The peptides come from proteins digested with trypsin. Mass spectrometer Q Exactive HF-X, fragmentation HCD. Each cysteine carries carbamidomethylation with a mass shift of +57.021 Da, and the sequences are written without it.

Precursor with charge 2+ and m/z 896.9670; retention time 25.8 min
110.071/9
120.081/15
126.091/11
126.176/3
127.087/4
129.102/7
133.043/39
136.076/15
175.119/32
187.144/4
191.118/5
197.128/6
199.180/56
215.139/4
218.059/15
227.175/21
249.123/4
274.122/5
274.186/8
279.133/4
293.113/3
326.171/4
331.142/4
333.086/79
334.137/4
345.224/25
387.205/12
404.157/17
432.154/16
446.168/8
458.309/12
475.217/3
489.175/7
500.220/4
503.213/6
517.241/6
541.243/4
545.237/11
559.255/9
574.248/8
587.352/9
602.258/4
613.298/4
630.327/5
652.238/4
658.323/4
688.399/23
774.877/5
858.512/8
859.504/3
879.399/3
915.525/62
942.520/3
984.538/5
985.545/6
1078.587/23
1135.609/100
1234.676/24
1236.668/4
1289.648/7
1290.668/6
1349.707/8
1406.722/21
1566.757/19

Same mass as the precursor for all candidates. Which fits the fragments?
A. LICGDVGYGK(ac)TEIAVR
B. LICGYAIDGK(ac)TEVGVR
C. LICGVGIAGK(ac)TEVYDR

Answer: A
Number of matched b and y ions: 18 for A, 7 for B and 6 for C.

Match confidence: secure, 99%
Identified fragments: 1135.609 = y10, 333.086 = internal CGD, 915.525 = y8, 199.180 = a2, 133.043 = immonium C(cam), 175.119 = y1, 345.224 = y3, 1234.676 = y11, 688.399 = y6, 1078.587 = y9, 227.175 = b2, 1406.722 = y13, 1566.757 = y14, 432.154 = internal CGDV, 218.059 = internal CG, 136.076 = immonium Y, 458.309 = y4, 387.205 = b3, 126.091 = immonium K(ac)-NH3, 587.352 = y5, 559.255 = b5, 446.168 = internal ICGD, 858.512 = y7, 1349.707 = y12, 274.186 = y2, 274.122 = internal IC, 774.877 = y14-H2O^2+, 630.327 = a6, 541.243 = b5-H2O, 658.323 = b6, 331.142 = internal ICG